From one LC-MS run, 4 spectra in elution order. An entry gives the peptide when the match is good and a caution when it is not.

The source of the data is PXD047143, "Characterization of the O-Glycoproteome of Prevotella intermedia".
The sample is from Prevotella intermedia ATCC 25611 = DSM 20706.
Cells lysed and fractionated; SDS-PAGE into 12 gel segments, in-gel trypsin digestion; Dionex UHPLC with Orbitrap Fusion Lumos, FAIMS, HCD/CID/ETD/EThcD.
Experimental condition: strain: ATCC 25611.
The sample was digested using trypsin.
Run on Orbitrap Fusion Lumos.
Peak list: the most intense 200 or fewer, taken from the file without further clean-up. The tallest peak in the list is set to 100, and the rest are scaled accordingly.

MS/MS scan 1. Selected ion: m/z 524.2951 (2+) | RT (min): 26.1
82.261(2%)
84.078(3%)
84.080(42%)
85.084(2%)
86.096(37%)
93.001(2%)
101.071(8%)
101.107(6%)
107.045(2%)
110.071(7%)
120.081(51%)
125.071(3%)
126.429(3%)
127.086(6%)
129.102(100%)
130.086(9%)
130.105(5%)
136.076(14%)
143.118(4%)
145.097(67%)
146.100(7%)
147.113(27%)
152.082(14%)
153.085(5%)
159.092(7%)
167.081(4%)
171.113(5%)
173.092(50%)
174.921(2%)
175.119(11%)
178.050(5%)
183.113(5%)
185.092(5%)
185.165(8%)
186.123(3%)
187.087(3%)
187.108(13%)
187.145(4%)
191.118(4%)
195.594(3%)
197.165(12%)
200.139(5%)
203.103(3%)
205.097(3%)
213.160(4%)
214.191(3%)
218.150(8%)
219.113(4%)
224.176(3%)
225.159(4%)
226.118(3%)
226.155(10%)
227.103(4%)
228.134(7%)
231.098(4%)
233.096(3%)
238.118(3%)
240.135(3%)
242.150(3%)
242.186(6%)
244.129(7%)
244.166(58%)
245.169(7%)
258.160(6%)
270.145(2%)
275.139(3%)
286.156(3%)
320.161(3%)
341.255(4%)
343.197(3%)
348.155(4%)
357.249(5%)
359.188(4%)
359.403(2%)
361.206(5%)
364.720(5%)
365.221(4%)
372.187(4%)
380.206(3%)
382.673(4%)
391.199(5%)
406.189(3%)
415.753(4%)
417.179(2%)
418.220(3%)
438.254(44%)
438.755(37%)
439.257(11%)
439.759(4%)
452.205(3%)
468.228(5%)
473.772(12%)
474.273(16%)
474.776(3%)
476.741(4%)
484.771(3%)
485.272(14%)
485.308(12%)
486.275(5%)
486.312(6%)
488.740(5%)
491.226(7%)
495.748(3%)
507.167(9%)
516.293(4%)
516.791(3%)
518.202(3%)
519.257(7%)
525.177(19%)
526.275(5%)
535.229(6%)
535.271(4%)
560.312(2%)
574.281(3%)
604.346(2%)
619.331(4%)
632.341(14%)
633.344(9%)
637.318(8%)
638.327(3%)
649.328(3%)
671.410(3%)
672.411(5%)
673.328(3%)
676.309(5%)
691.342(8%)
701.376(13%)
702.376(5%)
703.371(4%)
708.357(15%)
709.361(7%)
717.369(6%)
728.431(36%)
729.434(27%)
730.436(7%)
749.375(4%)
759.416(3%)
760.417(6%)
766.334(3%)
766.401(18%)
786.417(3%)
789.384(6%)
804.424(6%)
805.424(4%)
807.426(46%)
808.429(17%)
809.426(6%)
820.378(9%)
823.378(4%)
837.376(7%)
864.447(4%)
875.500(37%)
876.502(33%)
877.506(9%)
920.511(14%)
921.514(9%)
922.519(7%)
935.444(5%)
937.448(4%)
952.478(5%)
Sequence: TAFGK[Carboxymethyl]GALPK
Posterior probability: 75%
Peak labels:
- 84.080: imm(K-NH3)
- 85.084: imm(K-NH3) iso1
- 86.096: imm(L/I)
- 101.107: imm(K)
- 120.081: imm(F)
- 129.102: y1-H2O
- 130.086: y1-NH3
- 130.105: y1-H2O iso1
- 145.097: a2
- 146.100: a2 iso1
- 147.113: y1
- 173.092: b2
- 226.155: y2-H2O
- 242.150: int(GAL)
- 244.166: y2
- 245.169: y2 iso1
- 320.161: b3
- 357.249: y3
- 364.720: y7 2+
- 365.221: y7 2+ iso1
- 372.187: int(GK[Carboxymethyl]GA)
- 391.199: int(FGK[Carboxymethyl])
- 438.254: y8 2+
- 438.755: y8 2+ iso1
- 439.257: y8 2+ iso2
- 439.759: y8 2+ iso3
- 473.772: y9 2+
- 485.308: y5
- 486.312: y5 iso1
- 671.410: y6
- 673.328: b7-H2O
- 691.342: b7
- 728.431: y7
- 729.434: y7 iso1
- 730.436: y7 iso2
- 786.417: b8-H2O
- 804.424: b8
- 805.424: b8 iso1
- 875.500: y8
- 876.502: y8 iso1
- 877.506: y8 iso2

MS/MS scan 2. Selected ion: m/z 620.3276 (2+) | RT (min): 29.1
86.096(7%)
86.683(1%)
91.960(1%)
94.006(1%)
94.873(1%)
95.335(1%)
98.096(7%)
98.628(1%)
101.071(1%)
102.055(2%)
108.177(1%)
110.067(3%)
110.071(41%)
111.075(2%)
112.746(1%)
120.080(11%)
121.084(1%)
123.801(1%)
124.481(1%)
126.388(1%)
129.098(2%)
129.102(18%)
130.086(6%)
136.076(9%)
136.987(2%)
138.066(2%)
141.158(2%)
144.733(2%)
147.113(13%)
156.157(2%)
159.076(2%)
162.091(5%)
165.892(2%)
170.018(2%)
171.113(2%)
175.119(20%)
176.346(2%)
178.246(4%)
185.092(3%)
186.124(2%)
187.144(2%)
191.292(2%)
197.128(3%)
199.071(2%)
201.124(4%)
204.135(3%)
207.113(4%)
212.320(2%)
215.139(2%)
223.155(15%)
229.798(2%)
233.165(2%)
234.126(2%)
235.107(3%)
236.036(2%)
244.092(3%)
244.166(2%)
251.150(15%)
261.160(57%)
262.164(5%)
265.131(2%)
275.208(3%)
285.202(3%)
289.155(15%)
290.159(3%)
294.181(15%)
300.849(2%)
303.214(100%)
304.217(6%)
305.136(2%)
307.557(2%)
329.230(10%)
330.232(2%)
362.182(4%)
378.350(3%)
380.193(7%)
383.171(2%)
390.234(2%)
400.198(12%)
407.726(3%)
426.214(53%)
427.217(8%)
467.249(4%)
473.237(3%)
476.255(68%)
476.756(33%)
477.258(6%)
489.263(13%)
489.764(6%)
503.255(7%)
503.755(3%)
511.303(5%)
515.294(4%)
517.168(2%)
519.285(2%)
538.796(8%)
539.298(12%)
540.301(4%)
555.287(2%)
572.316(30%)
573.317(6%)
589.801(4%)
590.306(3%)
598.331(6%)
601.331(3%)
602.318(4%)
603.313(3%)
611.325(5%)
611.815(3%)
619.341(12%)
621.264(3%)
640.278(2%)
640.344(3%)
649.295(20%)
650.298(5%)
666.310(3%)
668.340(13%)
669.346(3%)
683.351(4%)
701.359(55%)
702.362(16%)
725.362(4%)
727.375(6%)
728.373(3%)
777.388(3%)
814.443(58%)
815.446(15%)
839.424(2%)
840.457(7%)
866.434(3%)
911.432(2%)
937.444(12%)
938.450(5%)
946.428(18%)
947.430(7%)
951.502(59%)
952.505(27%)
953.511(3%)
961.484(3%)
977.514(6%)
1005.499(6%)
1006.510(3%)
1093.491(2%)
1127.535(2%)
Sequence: [Delta:H(2)C(2)]-YVHIEGPDKR
Posterior probability: 40%
Peak labels:
- 86.096: imm(L/I)
- 102.055: imm(E)
- 110.071: imm(H)
- 111.075: imm(H) iso1
- 136.076: imm(Y)
- 162.091: a1
- 175.119: y1
- 223.155: int(HI-CO)
- 251.150: int(HI)
- 261.160: a2
- 262.164: a2 iso1
- 285.202: y2-H2O
- 289.155: b2
- 290.159: b2 iso1
- 303.214: y2
- 304.217: y2 iso1
- 362.182: int(HIE-H2O)
- 380.193: int(HIE)
- 407.726: y7 2+
- 426.214: b3
- 427.217: b3 iso1
- 467.249: y8-H2O 2+
- 476.255: y8 2+
- 476.756: y8 2+ iso1
- 477.258: y8 2+ iso2
- 511.303: a4
- 515.294: y4
- 539.298: b4
- 540.301: b4 iso1
- 555.287: y5-NH3
- 572.316: y5
- 573.317: y5 iso1
- 611.325: parent-H2O 2+
- 611.815: parent-NH3 2+
- 640.344: a5
- 668.340: b5
- 669.346: b5 iso1
- 683.351: y6-H2O
- 701.359: y6
- 702.362: y6 iso1
- 725.362: b6
- 814.443: y7
- 815.446: y7 iso1
- 937.444: b8
- 938.450: b8 iso1
- 951.502: y8
- 952.505: y8 iso1
- 953.511: y8 iso2

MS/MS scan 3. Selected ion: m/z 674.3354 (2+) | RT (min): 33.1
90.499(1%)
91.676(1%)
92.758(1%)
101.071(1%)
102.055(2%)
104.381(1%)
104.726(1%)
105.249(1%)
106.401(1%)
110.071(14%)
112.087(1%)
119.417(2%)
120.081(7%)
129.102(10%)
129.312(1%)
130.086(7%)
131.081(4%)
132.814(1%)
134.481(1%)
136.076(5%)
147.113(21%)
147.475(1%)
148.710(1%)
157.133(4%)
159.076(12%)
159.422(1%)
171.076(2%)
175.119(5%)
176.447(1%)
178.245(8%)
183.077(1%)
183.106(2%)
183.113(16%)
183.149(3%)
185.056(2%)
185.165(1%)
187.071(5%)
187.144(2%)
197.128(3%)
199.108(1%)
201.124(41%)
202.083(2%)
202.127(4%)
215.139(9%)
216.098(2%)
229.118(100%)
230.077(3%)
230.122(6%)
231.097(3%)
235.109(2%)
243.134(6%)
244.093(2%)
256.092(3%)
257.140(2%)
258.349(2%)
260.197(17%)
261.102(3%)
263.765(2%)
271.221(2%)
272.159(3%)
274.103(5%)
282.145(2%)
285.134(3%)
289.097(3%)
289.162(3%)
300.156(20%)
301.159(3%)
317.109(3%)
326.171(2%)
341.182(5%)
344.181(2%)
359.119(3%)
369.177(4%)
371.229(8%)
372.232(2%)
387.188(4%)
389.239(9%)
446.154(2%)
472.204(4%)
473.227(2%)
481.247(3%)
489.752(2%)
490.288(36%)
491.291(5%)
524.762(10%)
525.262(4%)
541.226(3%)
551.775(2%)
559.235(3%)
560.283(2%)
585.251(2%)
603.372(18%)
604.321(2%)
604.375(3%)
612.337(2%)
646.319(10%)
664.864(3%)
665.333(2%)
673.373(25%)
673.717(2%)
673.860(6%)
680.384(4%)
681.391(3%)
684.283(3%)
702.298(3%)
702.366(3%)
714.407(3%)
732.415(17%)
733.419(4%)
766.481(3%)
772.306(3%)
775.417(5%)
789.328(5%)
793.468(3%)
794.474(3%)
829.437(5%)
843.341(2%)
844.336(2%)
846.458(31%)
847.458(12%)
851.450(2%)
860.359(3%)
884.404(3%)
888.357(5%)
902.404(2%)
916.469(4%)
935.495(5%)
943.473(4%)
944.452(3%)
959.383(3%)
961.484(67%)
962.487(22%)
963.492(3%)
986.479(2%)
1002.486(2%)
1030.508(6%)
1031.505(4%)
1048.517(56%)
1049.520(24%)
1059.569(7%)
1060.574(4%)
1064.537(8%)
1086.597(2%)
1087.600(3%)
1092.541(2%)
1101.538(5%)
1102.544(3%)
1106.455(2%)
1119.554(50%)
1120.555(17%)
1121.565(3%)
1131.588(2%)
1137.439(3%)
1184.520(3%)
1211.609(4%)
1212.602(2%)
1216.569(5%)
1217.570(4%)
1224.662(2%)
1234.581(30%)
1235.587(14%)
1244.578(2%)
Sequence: LDASN[Deamidated]NELTEIK
Posterior probability: 98%
Peak labels:
- 102.055: imm(E)
- 129.102: y1-H2O
- 130.086: y1-NH3
- 131.081: int(AS-CO)
- 147.113: y1
- 159.076: int(AS)
- 187.071: int(DA)
- 187.144: int(LT-CO)
- 197.128: int(LT-H2O)
- 201.124: a2
- 202.083: int(N[Deamidated]N-CO)
- 202.127: a2 iso1
- 215.139: int(LT)
- 216.098: int(NE-CO)
- 229.118: b2
- 230.077: int(N[Deamidated]N)
- 230.122: b2 iso1
- 231.097: int(TE)
- 243.134: int(EL)
- 244.093: int(NE)
- 256.092: int(DAS-H2O)
- 260.197: y2
- 272.159: a3
- 274.103: int(DAS)
- 282.145: b3-H2O
- 300.156: b3
- 301.159: b3 iso1
- 317.109: int(SN[Deamidated]N)
- 326.171: int(ELT-H2O)
- 344.181: int(ELT)
- 359.119: int(N[Deamidated]NE)
- 369.177: b4-H2O
- 371.229: y3-H2O
- 372.232: y3-H2O iso1
- 387.188: b4
- 389.239: y3
- 446.154: int(SN[Deamidated]NE)
- 472.204: int(N[Deamidated]NEL)
- 473.227: int(ELTE)
- 481.247: y8 2+
- 490.288: y4
- 491.291: y4 iso1
- 524.762: y9 2+
- 525.262: y9 2+ iso1
- 560.283: y10 2+
- 603.372: y5
- 604.375: y5 iso1
- 665.333: parent-H2O 2+
- 714.407: y6-H2O
- 732.415: y6
- 733.419: y6 iso1
- 829.437: y7-NH3
- 846.458: y7
- 847.458: y7 iso1
- 943.473: y8-H2O
- 944.452: y8-NH3
- 961.484: y8
- 962.487: y8 iso1
- 963.492: y8 iso2
- 1030.508: y9-H2O
- 1031.505: y9-H2O iso1
- 1048.517: y9
- 1049.520: y9 iso1
- 1101.538: y10-H2O
- 1102.544: y10-H2O iso1
- 1119.554: y10
- 1120.555: y10 iso1
- 1121.565: y10 iso2
- 1216.569: y11-H2O
- 1217.570: y11-H2O iso1
- 1234.581: y11
- 1235.587: y11 iso1

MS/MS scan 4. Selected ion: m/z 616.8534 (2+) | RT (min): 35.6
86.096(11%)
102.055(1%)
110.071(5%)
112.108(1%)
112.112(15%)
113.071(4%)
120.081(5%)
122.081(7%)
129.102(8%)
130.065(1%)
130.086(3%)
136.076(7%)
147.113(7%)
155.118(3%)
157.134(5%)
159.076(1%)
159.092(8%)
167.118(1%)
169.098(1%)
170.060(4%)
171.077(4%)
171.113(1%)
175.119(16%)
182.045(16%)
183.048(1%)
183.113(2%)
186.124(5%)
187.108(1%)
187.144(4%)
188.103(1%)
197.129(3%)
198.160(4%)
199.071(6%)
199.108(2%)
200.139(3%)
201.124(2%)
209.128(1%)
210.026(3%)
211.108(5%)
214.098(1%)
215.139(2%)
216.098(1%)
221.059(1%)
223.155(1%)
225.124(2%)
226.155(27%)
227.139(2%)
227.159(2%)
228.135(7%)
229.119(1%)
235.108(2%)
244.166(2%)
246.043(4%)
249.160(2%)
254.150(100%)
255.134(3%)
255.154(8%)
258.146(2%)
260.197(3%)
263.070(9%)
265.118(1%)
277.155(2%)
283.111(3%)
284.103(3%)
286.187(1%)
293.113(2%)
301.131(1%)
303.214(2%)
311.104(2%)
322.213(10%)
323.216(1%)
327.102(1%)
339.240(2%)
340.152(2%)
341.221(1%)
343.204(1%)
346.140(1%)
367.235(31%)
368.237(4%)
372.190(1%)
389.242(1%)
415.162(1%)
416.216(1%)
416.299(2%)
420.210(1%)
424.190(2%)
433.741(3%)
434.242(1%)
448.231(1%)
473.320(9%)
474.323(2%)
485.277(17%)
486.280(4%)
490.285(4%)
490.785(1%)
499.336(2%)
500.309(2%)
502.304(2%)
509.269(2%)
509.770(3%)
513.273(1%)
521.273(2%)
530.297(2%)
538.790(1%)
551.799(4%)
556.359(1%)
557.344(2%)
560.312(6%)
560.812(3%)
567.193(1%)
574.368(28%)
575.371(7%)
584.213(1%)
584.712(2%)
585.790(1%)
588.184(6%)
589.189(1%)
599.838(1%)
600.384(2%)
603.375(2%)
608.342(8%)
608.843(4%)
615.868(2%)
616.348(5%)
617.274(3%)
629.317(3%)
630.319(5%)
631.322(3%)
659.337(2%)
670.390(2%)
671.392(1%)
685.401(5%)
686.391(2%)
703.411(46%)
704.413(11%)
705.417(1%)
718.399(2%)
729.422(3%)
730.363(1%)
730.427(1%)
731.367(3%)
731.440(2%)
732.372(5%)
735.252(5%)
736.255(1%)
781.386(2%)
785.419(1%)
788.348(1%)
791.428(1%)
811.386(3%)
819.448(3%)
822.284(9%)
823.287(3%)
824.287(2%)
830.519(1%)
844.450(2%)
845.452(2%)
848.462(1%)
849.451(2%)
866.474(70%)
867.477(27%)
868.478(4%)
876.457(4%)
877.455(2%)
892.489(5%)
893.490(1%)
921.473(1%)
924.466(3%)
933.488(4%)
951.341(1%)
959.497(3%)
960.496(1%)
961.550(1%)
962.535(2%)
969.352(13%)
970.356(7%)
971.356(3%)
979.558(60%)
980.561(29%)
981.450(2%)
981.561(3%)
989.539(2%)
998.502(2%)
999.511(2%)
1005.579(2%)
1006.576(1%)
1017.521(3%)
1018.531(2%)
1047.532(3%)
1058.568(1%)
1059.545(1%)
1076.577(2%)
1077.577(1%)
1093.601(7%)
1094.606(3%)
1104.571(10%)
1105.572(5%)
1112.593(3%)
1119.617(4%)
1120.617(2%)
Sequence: [Delta:H(2)C(2)]-NLIVFGSSNKK
Posterior probability: 55%
Not ruled out: [Delta:H(2)C(2)]-NLLVFGSSNKK - 30%
Leucine and isoleucine cannot be told apart here.
Peak labels, taking the likeliest candidate:
- 86.096: imm(L/I)
- 113.071: a1
- 120.081: imm(F)
- 129.102: y1-H2O
- 130.086: y1-NH3
- 147.113: y1
- 226.155: a2
- 227.159: a2 iso1
- 254.150: b2
- 255.154: b2 iso1
- 339.240: a3
- 367.235: b3
- 368.237: b3 iso1
- 433.741: y8 2+
- 434.242: y8 2+ iso1
- 490.285: y9 2+
- 490.785: y9 2+ iso1
- 608.342: parent-NH3 2+
- 608.843: parent-NH3 2+ iso1
- 670.390: b6
- 671.392: b6 iso1
- 844.450: b8
- 845.452: b8 iso1
- 848.462: y8-H2O
- 849.451: y8-NH3
- 866.474: y8
- 867.477: y8 iso1
- 868.478: y8 iso2
- 961.550: y9-H2O
- 962.535: y9-NH3
- 979.558: y9
- 980.561: y9 iso1
- 981.561: y9 iso2